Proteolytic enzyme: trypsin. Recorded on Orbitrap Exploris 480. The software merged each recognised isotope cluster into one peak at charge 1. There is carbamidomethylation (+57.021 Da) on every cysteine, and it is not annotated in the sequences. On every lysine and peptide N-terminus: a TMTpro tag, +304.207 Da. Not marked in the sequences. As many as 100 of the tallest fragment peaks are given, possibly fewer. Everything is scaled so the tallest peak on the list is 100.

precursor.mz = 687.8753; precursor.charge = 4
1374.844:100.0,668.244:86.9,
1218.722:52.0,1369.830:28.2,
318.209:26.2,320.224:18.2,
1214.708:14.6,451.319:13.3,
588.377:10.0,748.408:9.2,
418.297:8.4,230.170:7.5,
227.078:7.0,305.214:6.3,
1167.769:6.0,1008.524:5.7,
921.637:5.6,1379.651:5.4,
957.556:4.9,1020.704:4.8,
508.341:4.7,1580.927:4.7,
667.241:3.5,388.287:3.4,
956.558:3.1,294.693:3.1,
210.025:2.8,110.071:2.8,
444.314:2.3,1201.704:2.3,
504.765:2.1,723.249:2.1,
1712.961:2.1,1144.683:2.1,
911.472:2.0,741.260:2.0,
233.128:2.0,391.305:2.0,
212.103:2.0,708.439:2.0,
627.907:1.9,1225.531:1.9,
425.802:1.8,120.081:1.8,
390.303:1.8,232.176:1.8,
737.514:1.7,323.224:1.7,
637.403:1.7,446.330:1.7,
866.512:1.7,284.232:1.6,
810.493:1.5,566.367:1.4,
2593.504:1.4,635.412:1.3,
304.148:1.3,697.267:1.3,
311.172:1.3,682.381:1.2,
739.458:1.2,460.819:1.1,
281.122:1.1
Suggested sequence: KIAVFSDPNCPYCHK (confidence 99%)
PTMs: only the fixed ones; Explained intensity: 23%; Backbone bonds with an ion: 13 of 14; Observed mass: 2747.472 Da; Order not shown by the fragments: P8-N9
Labelled peaks: 451.319 [y1]; 588.377 [y2]; 294.693 [y2++]; 748.408 [y3]; 911.472 [y4]; 1008.524 [y5]; 504.765 [y5++]; 1379.651 [y8]; 737.514 [b1]; 425.802 [b2++]; 921.637 [b3]; 1020.704 [b4]; 1167.769 [b5]; 627.907 [b6++]; 1369.830 [b7]; 1580.927 [b9]; 110.071 [imm. H]; 120.081 [imm. F]; 305.214 [whole tag]